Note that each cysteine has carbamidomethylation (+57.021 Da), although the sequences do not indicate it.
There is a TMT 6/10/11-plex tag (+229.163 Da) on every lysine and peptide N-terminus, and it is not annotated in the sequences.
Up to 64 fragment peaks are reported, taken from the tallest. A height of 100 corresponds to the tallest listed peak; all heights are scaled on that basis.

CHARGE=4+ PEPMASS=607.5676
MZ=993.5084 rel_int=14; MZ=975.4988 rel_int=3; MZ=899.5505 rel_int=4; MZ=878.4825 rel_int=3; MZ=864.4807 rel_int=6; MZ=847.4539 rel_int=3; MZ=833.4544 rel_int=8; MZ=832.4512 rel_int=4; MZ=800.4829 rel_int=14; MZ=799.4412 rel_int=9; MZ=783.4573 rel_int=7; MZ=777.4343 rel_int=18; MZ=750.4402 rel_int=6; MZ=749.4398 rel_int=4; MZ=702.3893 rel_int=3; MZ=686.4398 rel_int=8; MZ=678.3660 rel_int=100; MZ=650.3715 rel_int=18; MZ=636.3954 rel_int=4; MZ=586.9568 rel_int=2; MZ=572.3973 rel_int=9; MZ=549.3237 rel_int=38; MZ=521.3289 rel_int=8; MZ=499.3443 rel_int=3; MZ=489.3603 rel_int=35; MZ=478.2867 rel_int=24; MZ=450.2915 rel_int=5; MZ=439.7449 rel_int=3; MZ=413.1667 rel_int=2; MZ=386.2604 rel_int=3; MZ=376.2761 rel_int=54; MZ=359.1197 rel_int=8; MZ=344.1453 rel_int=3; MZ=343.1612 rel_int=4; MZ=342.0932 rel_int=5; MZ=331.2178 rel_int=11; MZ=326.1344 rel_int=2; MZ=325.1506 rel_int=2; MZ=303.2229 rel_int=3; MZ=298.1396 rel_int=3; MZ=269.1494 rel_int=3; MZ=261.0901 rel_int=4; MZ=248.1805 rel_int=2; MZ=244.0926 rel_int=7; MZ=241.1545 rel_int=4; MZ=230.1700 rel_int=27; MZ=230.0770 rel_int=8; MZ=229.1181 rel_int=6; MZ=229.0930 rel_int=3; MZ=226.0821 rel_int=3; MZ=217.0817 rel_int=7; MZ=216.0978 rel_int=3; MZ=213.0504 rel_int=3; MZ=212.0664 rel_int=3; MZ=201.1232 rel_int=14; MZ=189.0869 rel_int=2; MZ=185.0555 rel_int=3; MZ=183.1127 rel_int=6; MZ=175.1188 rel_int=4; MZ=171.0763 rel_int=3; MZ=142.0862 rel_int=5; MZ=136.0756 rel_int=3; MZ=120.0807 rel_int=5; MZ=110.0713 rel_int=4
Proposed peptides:
1. TFAEVTDLDNEVNNM[Oxidation]LK (99%)
Chemical formula: C99[13C]8H173N23[15N]2O36S
Theoretical neutral mass: 2426.2405 Da
Precursor mass error: +0.3 ppm
Explained intensity: 83%
Bond coverage: 12 of 16
Precursor neutral mass: 2426.241 Da
Fragment ions: 120.08: Imm-F; 183.11: int(VT-H2O); 189.09: int(TD-CO); 201.12: int(VT); 216.10: int(NE-CO); 217.08: int(TD); 226.08: int(NE-H2O); 229.09: int(NN); 229.12: int(EV); 230.08: int(DN); 230.17: intact tag; 244.09: int(NE); 303.22: a1; 331.22: b1; 343.16: int(LDN); 344.15: int(DLD); 359.12: int(DNE); 376.28: y1; 450.29: a2; 478.29: b2; 489.36: y2; 521.33: a3; 549.32: b3; 572.40: y3-CH4SO; 636.40: y3; 650.37: a4; 678.37: b4; 686.44: y4-CH4SO; 749.44: a5; 750.44: y4; 777.43: b5; 800.48: y5-CH4SO; 847.45: y5-NH3; 864.48: y5; 878.48: b6; 899.55: y6-CH4SO; 993.51: b7

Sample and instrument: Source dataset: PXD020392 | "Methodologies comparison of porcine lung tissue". The specimen is from Sus scrofa domesticus. Cleavage enzyme: trypsin. For these measurements the instrument was Orbitrap Fusion Lumos and fragmentation was done by HCD.